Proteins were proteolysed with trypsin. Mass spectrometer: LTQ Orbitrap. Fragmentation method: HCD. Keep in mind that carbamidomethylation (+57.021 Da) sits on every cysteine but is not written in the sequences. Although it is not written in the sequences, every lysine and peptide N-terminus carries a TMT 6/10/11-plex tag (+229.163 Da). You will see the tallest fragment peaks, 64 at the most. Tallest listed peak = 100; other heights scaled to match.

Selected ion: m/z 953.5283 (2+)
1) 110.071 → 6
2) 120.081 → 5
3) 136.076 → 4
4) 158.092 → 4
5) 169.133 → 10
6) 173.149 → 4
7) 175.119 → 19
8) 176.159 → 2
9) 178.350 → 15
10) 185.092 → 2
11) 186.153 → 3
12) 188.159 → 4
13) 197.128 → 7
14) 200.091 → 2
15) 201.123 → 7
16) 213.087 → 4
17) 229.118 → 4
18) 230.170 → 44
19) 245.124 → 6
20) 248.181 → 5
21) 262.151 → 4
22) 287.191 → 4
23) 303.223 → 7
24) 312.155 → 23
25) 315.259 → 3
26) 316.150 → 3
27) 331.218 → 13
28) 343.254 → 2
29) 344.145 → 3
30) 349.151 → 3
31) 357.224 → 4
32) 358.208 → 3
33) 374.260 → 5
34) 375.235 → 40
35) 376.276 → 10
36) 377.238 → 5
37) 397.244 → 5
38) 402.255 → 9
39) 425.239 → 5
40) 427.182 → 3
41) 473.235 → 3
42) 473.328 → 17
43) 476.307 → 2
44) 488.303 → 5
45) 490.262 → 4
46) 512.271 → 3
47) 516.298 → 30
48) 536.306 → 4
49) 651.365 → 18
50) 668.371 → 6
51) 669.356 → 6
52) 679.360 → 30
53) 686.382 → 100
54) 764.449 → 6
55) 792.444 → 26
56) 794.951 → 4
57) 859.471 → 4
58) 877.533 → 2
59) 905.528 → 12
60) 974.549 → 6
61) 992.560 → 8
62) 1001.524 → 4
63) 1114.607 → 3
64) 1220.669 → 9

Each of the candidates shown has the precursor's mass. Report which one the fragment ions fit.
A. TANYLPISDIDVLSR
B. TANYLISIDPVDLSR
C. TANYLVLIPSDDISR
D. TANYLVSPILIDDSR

Result: B, TANYLISIDPVDLSR.

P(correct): 99%
Peak annotations:
136.076: immonium Y
158.092: y(1)-NH3
169.133: PV-CO internal
175.119: y(1)
185.092: DP-CO internal
197.128: PV internal
201.123: IS internal
213.087: DP internal
229.118: ID internal
230.170: whole tag
245.124: y(2)-NH3
262.151: y(2)
303.223: a(1)
312.155: DPV internal
316.150: SID internal
331.218: b(1)
349.151: ANY internal
357.224: y(3)-H2O
358.208: y(3)-NH3
374.260: a(2)
375.235: y(3)
402.255: b(2)
425.239: IDPV internal
427.182: DPVD internal
473.235: y(4)-NH3
488.303: a(3)
490.262: y(4)
512.271: PVDLS internal
516.298: b(3)
651.365: a(4)
668.371: y(6)-H2O
669.356: y(6)-NH3
679.360: b(4)
686.382: y(6)
764.449: a(5)
792.444: b(5)
877.533: a(6)
905.528: b(6)
974.549: b(7)-H2O
992.560: b(7)
1001.524: y(9)
1114.607: y(10)
1220.669: b(9)